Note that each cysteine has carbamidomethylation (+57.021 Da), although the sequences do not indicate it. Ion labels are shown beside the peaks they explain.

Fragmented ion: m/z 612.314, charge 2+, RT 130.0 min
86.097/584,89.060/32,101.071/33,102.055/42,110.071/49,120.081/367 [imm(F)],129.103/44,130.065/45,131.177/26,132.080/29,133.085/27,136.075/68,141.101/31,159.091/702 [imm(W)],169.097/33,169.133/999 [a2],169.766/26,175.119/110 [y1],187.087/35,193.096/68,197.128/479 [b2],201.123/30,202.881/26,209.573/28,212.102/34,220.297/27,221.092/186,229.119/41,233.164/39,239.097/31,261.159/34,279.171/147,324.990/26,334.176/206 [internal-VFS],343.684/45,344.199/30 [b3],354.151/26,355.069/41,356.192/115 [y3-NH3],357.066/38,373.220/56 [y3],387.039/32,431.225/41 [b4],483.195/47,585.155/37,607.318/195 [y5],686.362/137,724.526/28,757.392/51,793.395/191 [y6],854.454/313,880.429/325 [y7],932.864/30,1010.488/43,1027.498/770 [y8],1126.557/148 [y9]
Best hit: PVFSWSFPTR (firm)
Mods: none | Intensity explained: 64% | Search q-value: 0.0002 | Protein match: E3 ubiquitin-protein ligase TRIM56 (Trim56, Q80VI1) | Residues: 470-479 | Protein's organism: Mus musculus | Observed mass: 1222.613 Da

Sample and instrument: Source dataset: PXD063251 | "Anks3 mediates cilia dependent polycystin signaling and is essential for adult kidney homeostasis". Organism of origin: Mus musculus. Recorded for this sample: strain: Pkd1 flox/flox; Pax8rtTA; TetOCre; material: primary kidney cell culture; extract: anti-Anks3 immunoprecipitate, 75 kDa gel band. Proteolytic enzyme: trypsin. Mass spectrometer used: Q Exactive Plus.